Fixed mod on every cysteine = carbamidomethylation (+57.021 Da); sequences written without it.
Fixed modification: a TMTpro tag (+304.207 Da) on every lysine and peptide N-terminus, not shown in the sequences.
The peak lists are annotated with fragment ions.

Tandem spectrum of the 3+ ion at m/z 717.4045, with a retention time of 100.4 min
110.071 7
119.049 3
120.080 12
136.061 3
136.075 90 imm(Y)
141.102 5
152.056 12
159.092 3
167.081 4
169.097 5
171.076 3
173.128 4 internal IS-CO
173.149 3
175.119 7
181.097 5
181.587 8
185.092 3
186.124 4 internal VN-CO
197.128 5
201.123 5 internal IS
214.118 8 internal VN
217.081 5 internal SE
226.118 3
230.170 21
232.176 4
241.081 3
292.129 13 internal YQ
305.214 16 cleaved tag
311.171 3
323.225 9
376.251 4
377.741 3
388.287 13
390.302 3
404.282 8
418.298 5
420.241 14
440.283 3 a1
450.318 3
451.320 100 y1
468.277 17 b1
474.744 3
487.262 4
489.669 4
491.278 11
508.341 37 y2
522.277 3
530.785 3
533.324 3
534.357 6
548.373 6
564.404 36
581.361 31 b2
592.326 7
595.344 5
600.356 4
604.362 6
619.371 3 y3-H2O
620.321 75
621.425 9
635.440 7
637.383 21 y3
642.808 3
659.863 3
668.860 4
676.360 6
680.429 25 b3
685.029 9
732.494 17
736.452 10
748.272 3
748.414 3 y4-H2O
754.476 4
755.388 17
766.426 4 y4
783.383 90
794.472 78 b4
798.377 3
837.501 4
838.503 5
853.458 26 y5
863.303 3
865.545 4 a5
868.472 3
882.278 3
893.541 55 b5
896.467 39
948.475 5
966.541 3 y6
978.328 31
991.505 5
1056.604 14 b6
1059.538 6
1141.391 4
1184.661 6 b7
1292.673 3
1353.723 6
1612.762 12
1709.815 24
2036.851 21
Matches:
- YIVNVYQISEEGK (99%)
Formula: C86[13C]14H158N18[15N]4O29
Calculated mass: 2149.1916 Da
Error: +0.0 ppm
Cleavages seen: 12 of 12
Protein: Fibronectin (Fn1, P11276)
Observed mass: 2149.192 Da

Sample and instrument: Material from Mus musculus was analysed. The sample: material: chondrocytes; extract: phosphopeptide enriched (Fe-NTA); fraction: 10. Peptides were produced with trypsin as the protease. The measurements were made on Orbitrap Fusion Lumos.